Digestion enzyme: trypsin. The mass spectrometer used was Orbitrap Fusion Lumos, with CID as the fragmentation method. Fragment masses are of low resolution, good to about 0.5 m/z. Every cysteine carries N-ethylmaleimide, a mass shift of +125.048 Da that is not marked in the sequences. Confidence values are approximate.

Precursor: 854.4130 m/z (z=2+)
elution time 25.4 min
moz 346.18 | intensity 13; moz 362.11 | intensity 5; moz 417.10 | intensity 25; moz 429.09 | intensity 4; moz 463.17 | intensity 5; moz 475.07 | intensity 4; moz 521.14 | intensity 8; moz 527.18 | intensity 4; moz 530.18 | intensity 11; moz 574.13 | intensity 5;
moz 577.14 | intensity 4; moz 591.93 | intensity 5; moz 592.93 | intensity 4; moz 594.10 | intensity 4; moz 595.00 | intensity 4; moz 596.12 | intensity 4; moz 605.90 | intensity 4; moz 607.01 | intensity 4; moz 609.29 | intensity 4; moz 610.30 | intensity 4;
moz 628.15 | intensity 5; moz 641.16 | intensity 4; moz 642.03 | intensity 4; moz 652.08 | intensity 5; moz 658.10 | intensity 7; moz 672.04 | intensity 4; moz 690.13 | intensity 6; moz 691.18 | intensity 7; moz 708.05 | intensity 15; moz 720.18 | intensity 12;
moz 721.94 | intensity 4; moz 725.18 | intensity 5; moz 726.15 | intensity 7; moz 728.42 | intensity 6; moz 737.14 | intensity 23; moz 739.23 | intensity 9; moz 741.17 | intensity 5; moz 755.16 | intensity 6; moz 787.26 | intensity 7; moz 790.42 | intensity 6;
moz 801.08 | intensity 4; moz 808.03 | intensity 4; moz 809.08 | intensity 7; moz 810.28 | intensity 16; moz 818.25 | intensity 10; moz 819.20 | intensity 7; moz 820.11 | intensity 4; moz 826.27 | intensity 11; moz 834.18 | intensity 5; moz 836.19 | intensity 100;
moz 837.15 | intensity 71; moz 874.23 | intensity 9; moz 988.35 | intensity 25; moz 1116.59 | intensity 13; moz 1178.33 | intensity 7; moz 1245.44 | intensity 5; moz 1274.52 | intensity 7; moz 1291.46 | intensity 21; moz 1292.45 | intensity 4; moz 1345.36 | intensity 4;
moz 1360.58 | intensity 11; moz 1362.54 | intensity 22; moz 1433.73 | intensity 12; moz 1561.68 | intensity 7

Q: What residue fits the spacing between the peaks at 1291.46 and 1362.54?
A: The two peaks differ by 71.08; this matches alanine (A), residue mass 71.04.

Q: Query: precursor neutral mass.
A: Neutral mass: 1706.811 Da; formula: (m/z − 1.00728) × 2.

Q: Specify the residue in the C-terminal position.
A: K, that is, lysine.

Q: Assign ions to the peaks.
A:
  988.35 y9
  417.10 y4
  737.14 y13 2+
  1362.54 b12
  1291.46 b11
  346.18 y3
  1116.59 y10
  1433.73 b13
  720.18 b6
  530.18 y5
  1360.58 y12
  874.23 y8
  658.10 y6
  787.26 y7
  1274.52 b11-NH3
  1561.68 b14
  1178.33 b10
  1245.44 y11
  574.13 b5-H2O
  834.18 b7
  463.17 b4
  1345.36 b12-NH3
  1292.45 b11 isotope
  641.16 y6-NH3

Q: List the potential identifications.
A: AYIDEQNSEQIAAQK
Estimated probability: 99%

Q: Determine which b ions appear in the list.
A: b4, b6, b7, b10, b11, b12, b13 and b14.

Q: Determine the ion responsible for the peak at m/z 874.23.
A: The ion at m/z 874.23 is y8, corresponding to the last 8 residues (SEQIAAQK), charge 1+.

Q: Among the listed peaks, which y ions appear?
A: y3, y4, y5, y6, y7, y8, y9, y10, y11, y12 and y13.

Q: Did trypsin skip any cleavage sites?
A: No.